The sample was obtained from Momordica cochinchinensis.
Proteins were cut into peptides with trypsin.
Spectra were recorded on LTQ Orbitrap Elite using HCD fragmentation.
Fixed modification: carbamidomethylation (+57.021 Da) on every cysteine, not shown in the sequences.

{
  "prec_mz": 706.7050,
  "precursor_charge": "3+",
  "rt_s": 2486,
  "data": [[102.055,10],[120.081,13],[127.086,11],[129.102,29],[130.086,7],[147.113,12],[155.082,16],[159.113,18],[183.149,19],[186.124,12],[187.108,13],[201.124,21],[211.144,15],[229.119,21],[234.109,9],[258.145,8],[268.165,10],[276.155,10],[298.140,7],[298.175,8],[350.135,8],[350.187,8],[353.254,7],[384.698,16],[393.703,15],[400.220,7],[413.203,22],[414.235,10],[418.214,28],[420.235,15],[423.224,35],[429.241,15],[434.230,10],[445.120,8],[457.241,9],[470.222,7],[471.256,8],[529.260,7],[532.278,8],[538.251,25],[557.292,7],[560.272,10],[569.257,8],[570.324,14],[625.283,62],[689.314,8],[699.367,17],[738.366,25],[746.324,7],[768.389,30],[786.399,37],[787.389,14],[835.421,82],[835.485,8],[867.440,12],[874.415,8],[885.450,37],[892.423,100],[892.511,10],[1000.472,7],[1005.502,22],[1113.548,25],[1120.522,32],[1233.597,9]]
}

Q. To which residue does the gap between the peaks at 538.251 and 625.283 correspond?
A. They sit 87.032 apart, and that matches serine (S) (residue mass 87.032).

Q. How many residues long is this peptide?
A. Residues: 20.

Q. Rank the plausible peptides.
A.
1) LGKN(deam)GVESVLDLGPLSDFEK 0.95

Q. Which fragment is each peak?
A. 102.055 (immonium E), 120.081 (immonium F), 127.086 (GP-28 internal), 129.102 (y1-18), 130.086 (y1-17), 147.113 (y1), 155.082 (GP internal), 159.113 (SV-28 internal), 183.149 (PL-28 internal), 186.124 (GK internal), 187.108 (SV internal), 201.124 (LS internal), 211.144 (PL internal), 229.119 (VE internal), 258.145 (y2-18), 268.165 (LGP internal), 276.155 (y2), 298.175 (PLS internal), 350.135 (SDF internal), 350.187 (b7^2), 384.698 (b8-18^2), 393.703 (b8^2), 400.220 (KN(deam)GV internal), 413.203 (PLSD internal), 414.235 (b4), 418.214 (y7^2), 423.224 (y3), 434.230 (b9-18^2), 471.256 (b5), 538.251 (y4), 557.292 (b11^2), 560.272 (PLSDF internal), 570.324 (b6), 625.283 (y5), 689.314 (PLSDFE internal), 699.367 (b7), 738.366 (y6), 768.389 (b8-18), 786.399 (b8), 835.421 (y7)

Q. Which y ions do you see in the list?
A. y1, y2, y3, y4, y5, y6 and y7.